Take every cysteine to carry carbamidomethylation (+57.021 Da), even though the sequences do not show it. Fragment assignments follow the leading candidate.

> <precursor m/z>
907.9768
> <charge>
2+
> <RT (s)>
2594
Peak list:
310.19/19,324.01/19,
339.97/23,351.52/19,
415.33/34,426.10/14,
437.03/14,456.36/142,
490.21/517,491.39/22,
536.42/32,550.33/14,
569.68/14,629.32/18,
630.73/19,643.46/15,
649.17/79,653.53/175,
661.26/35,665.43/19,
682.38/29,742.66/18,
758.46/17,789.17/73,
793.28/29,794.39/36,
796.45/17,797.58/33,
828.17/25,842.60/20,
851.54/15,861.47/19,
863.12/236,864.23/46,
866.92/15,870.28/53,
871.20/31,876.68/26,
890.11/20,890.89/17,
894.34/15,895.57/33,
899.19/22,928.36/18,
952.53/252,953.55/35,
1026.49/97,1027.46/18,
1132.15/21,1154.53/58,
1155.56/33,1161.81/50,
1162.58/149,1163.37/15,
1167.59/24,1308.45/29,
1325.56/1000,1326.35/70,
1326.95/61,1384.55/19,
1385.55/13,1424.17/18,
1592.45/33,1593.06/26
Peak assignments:
y5+: 490.21
y5+ iso1: 491.39
y6+: 653.53
b6+: 661.26
y8+: 863.12
y8+ iso1: 864.23
b8+: 952.53
b8+ iso1: 953.55
y9+: 1026.49
y9+ iso1: 1027.46
y10+: 1154.53
y10+ iso1: 1155.56
b10+: 1162.58
b11+: 1325.56
Rank 1: VAFLTEKYPLYPGLM(+15.99)G
Assignment confidence: confident, 99%
Modifications: oxidation on M15 | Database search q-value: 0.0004 | Observed mass: 1813.939 Da

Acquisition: The study's record names Acetobacterium wieringae and Anaerotignum neopropionicum DSM 3847. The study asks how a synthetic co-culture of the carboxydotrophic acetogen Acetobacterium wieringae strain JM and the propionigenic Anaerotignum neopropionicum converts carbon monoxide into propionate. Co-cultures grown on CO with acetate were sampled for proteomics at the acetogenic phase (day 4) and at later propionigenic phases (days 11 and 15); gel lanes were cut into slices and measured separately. Sample conditions: strain: Acetobacterium wieringae strain JM + Anaerotignum neopropionicum DSM 3847; material: cell pellet; treatment: carbon monoxide with 20 mM acetate; medium: basal medium with 1 mM formate, 0.1 g/L yeast extract, 20 mM acetate, CO/N2/CO2 (50:30:20) headspace; time: day 15; extract: SDS lysate, in-gel trypsin digest; fraction: gel slice 2. For digestion, trypsin was used. Instrument: LTQ Orbitrap (fragmentation by CID). Fragment tolerance: 0.5 m/z.